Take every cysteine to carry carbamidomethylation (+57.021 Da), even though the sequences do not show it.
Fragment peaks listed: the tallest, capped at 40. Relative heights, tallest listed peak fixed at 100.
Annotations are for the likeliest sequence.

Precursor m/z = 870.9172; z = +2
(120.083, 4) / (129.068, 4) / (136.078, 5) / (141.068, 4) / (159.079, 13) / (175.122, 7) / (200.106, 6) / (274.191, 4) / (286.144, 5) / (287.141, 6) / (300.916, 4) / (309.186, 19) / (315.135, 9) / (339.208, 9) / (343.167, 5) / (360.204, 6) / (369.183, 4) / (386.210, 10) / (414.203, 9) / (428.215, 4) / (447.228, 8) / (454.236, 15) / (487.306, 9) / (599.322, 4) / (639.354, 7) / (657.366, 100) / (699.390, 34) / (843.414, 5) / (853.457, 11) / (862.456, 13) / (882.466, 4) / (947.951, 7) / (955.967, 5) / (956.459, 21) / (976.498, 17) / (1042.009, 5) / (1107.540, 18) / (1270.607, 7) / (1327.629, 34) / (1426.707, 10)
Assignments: y1 (175.122), y2 (274.191), y4 (487.306), y6 (699.390), y7 (862.456), y8 (976.498), y9 (1107.540), y10 (1270.607), y11 (1327.629), y12 (1426.707), b2 (129.068), b4 (315.135), b5 (414.203), a4 (287.141), a5 (386.210), int. N[Deamidated]AV (286.144), int. N[Deamidated]AVG (343.167), Imm-Y (136.078)
Candidate sequences:
  GAN[Deamidated]AVGYMNYPDNVVR	95%
Mods: deamidation on N3
Molecular formula: C75H113N21O25S
Matched intensity: 43%
Bonds covered: 11 of 15
Measured neutral mass: 1739.820 Da

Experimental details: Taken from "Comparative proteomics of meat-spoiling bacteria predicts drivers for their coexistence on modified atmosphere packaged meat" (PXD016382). Recorded for this sample: material: bacterial cells; medium: meat simulation medium; time: exponential growth phase. The protein sample was treated with trypsin for digestion. MS/MS on Q Exactive HF-X, fragmentation by HCD.